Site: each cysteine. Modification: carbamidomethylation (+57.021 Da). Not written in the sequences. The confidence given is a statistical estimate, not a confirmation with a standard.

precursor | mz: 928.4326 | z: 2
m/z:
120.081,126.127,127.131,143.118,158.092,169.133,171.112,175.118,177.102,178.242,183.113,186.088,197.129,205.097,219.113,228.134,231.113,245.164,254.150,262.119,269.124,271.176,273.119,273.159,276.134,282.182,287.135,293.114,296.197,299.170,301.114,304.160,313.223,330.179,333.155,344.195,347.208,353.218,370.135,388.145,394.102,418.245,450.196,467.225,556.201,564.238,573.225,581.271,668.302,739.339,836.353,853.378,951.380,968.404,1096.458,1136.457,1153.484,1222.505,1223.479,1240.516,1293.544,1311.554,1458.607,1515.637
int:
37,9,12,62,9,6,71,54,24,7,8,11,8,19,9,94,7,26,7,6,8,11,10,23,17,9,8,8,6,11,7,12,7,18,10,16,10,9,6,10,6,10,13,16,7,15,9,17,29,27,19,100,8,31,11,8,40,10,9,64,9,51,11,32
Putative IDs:
* AVGLGFASGQDNASNYER 0.99
Mods: none
Chemical formula: C78H118N24O29
Theoretical neutral mass: 1854.8497 Da
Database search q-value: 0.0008
Source protein: ATP-dependent Clp protease ATP-binding subunit (KCV87_18850, A0AA45R1E7)
Precursor neutral mass: 1854.851 Da
Stretches of unproven order: A1-V2
Assigned peaks: 175.118: y1 +R; 304.160: y2 +E; 467.225: y3 +Y; 581.271: y4 +N; 668.302: y5 +S; 739.339: y6 +A; 853.378: y7 +N; 968.404: y8 +D; 1096.458: y9 +Q; 1153.484: y10 +G; 1240.516: y11 +S; 1311.554: y12 +A; 1458.607: y13 +F; 1515.637: y14 +G; 171.112: b2 +AV; 228.134: b3 +G; 158.092: y1-NH3; 287.135: y2-NH3; 450.196: y3-NH3; 564.238: y4-NH3; 836.353: y7-NH3; 951.380: y8-NH3; 1136.457: y10-NH3; 1222.505: y11-H2O; 1223.479: y11-NH3; 1293.544: y12-H2O; 143.118: a2; 177.102: GF-CO internal; 186.088: GQ internal; 205.097: GF internal; 219.113: FA internal; 273.119: SGQ internal; 276.134: GFA internal; 293.114: YE internal; 301.114: GQD internal; 388.145: SGQD internal; 120.081: F immonium

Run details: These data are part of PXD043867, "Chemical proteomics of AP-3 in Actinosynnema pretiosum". Sample source (organism): Actinosynnema pretiosum. The study asks which proteins of the ansamitocin P-3 (AP-3) producer Actinosynnema pretiosum bind its own product. Cell lysates were photo-crosslinked with an AP-3-derived diazirine-alkyne probe (QG-YNE) or a control probe lacking AP-3 (dead-YNE), enriched on streptavidin, and compared by TMT 2-plex in three assays with different UV exposure times. Experimental condition: strain: ATCC 31280; material: mycelium cell lysate; genotype: wild type; extract: photoaffinity probe pull-down, streptavidin enrichment; tmt mix: dead-YNE control probe (126) and QG-YNE AP-3 probe (127). The protease here was trypsin. Fragmentation by HCD; spectra measured on Orbitrap Fusion Lumos.